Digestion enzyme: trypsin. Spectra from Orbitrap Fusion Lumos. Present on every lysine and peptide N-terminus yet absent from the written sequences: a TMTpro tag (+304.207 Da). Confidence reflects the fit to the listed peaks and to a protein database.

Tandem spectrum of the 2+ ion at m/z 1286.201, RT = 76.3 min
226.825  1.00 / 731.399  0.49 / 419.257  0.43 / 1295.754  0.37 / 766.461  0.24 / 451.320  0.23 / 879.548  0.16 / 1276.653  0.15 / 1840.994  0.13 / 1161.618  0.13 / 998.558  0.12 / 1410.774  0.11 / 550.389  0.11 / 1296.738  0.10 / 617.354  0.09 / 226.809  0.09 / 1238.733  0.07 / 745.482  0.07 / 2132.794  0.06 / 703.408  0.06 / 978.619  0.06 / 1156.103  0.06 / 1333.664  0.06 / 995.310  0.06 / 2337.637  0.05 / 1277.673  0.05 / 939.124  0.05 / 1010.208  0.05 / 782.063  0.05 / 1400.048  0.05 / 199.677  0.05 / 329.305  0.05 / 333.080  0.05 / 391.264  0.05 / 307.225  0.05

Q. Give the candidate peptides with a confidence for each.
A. NPTNPGLYN(+0.98)GPYVISEVK
Confidence: almost certain, 99%

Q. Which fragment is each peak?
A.
- 391.264: a1
- 419.257: b1
- 451.320: y1
- 550.389: y2
- 617.354: b3
- 703.408: a4
- 731.399: b4
- 766.461: y4
- 879.548: y5
- 978.619: y6
- 998.558: b7
- 1161.618: b8
- 1238.733: y8
- 1276.653: b9
- 1277.673: p-NH3(2+)
- 1295.754: y9
- 1333.664: b10
- 1410.774: y10
- 1840.994: y14

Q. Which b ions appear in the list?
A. b1, b3, b4, b7, b8, b9 and b10.

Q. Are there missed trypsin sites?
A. No.

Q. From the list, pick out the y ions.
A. y1, y2, y4, y5, y6, y8, y9, y10 and y14.